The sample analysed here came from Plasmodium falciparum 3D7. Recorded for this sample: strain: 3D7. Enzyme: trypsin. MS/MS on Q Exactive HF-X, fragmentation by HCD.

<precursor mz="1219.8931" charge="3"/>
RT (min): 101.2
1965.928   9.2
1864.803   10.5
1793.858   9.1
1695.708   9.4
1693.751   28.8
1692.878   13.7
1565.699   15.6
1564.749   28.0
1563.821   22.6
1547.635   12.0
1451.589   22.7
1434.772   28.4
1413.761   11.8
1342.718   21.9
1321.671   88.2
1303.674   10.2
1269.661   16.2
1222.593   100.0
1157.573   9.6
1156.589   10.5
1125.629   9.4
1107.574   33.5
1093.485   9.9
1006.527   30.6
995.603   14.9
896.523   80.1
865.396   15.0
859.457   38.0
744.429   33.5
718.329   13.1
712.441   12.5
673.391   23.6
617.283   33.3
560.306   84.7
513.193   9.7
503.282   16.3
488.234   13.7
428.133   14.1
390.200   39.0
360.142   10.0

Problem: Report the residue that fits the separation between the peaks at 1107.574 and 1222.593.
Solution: Taking the difference yields 115.019, in agreement with aspartate (D), residue mass 115.027.

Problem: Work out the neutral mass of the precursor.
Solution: In daltons, 3656.657, from (m/z − 1.00728) × 3.

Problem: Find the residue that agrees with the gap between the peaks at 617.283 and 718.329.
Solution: Observed difference: 101.046. Matching residue: threonine (T). Residue mass: 101.048.

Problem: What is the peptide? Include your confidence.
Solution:
1. (ac)-STKEETFNNENDIEGNTEEIVDTFDALGLNEK	95%

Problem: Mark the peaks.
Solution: y3 (390.200) | y4 (503.282) | y5 (560.306) | y6 (673.391) | y7 (744.429) | y8 (859.457) | y9 (1006.527) | y10 (1107.574) | y11 (1222.593) | y12 (1321.671) | y13 (1434.772) | y14 (1563.821) | b4 (488.234) | b5 (617.283) | b6 (718.329) | b7 (865.396) | b9 (1093.485) | b12 (1451.589) | b14 (1693.751) | b16 (1864.803) | y12-H2O (1303.674) | b13-NH3 (1547.635) | EET internal (360.142)